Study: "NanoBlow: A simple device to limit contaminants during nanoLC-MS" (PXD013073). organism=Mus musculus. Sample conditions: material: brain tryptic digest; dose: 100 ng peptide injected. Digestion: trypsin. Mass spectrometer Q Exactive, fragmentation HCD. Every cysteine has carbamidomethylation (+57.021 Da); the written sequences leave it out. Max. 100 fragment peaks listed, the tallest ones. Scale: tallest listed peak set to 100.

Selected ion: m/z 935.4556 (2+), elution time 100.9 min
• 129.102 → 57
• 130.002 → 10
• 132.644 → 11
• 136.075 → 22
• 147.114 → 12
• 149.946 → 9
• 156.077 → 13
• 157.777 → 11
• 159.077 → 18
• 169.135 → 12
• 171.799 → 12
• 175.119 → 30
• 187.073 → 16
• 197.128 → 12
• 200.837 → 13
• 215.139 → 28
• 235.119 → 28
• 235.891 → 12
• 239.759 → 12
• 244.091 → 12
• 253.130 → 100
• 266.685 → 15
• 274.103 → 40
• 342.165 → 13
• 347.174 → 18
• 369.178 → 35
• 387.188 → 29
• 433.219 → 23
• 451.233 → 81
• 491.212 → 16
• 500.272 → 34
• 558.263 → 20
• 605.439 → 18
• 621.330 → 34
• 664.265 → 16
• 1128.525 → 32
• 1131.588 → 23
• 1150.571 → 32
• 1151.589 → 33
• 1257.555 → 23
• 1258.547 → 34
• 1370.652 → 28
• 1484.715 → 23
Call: GDTLLLECFAEGLPTPH (secure, 99%)
PTMs: only the fixed ones | Monoisotopic mass: 1868.8979 Da | Bonds covered: 9 of 16 | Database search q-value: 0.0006 | Source protein: Neural cell adhesion molecule L1-like protein (Chl1, P70232) | Residues: 255-271 | Taxon: Mus musculus | Measured neutral mass: 1868.897 Da | Specificity: one end was not made by the enzyme
Assigned peaks: y2 253.130 | y4 451.233 | b3 274.103 | b4-18 369.178 | y6 621.330 | b5 500.272 | y10 1128.525 | b4 387.188 | y12 1370.652 | int. TL 215.139 | y2-18 235.119 | y4-18 433.219 | y11 1257.555 | int. EG-28 159.077 | int. EG 187.073 | y1 156.077 | int. TL-18 197.128